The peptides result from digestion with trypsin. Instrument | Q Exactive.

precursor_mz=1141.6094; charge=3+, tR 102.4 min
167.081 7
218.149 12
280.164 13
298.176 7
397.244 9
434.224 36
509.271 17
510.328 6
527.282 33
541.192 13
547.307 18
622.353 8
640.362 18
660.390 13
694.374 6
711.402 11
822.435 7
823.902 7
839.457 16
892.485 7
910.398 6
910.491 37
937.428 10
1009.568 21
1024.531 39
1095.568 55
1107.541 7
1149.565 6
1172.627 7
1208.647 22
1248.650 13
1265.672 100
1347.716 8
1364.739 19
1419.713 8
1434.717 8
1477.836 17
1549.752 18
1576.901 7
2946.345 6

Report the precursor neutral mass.
3421.806 Da, found by subtracting 1.00728 from the m/z and multiplying the difference by 3.

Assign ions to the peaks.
[(218.149, "y2 +AK"), (434.224, "y4 +SE"), (547.307, "y5 +I"), (660.390, "y6 +L"), (1024.531, "y9 +NSY"), (1095.568, "y10 +A"), (1208.647, "y11 +L"), (1265.672, "y12 +G"), (1364.739, "y13 +V"), (1477.836, "y14 +L"), (1576.901, "y15 +V"), (527.282, "b5"), (640.362, "b6 +I"), (711.402, "b7 +A"), (839.457, "b8 +Q"), (910.491, "b9 +A"), (1009.568, "b10 +V"), (1172.627, "b11 +Y"), (1434.717, "b13 +DF"), (1549.752, "b14 +D"), (1248.650, "y12-NH3"), (1347.716, "y13-NH3"), (509.271, "b5-H2O"), (622.353, "b6-H2O"), (694.374, "b7-NH3"), (822.435, "b8-NH3"), (892.485, "b9-H2O"), (280.164, "int(PSL-H2O)"), (298.176, "int(PSL)"), (397.244, "int(PSLV)"), (510.328, "int(PSLVL)"), (541.192, "int(YDFD)")]

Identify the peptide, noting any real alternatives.
#1 EIANVIAQAVYDFDPSLVLVGLANSYLISEAK	very high, 99%

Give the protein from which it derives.
5-oxoprolinase subunit A (pxpA, P67622), residues 123 to 154.

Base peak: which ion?
What appears at m/z 1265.672 is y12, namely the last 12 residues (GLANSYLISEAK), charge 1+.

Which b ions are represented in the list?
b5, b6, b7, b8, b9, b10, b11, b13 and b14.